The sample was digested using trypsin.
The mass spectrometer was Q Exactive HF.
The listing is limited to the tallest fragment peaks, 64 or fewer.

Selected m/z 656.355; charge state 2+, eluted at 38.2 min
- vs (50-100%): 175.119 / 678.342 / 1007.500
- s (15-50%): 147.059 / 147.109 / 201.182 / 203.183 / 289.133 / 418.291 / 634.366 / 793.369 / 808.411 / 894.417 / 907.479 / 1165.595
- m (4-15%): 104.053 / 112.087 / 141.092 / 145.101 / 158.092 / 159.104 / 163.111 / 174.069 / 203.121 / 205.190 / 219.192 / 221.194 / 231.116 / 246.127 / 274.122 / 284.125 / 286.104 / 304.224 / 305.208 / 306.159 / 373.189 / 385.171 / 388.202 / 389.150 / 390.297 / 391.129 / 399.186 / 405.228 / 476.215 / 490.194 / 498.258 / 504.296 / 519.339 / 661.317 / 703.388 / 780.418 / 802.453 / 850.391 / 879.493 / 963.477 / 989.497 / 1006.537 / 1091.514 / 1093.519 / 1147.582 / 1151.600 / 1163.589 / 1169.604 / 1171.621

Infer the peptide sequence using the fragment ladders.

The neutral mass of the precursor (m/z 656.355, 2+) is 1310.695 Da.

y series, read from the C-terminus, beginning at water plus a proton (19.018):
y1 175.119: +156.101 = R
y2 306.159: +131.040 = M
y3 405.228: +99.069 = V
y4 504.296: +99.068 = V
y? 678.342: +174.046 = possibly S + S
y? 793.369: +115.027 = D
y? 894.417: +101.048 = T
The last y ion falls 417.29 short of MH+, which corresponds to L/I with the terminal +304.21

b ions read from the N-terminal end; the starting point is a proton (1.007):
b2 519.339: +518.332 = a gap consistent with L/I + T, after taking off the terminal +304.21
b3 634.366: +115.027 = D
b? 808.411: +174.045 = possibly S + S
b? 907.479: +99.068 = V
Subtracting water and the last b ion from MH+: 386.21 = residues left unassigned

From these steps alone: [+304.2054]-LTD[gap 174.045]VVMR. Read L as L or I.

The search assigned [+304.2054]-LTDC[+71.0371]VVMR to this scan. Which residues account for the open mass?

C[+71.0371] accounts for the 174.045 gap (calc. 174.046).
Whole peptide: calculated 1310.699 Da, measured 1310.695.

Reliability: 90%
Labelled peaks:
104.053,imm. M
112.087,imm. R-NH3
158.092,y1-NH3
175.119,y1
203.121,int. VM-CO
231.116,int. VM
246.127,int. C[+71.0371]V-CO
274.122,int. C[+71.0371]V
289.133,y2-NH3
306.159,y2
373.189,int. C[+71.0371]VV
388.202,y3-NH3
389.150,int. DC[+71.0371]V
390.297,a1
391.129,int. TDC[+71.0371]
405.228,y3
490.194,int. TDC[+71.0371]V
504.296,y4
519.339,b2
634.366,b3
661.317,y5-NH3
678.342,y5
780.418,a4
793.369,y6
808.411,b4
879.493,a5
894.417,y7
907.479,b5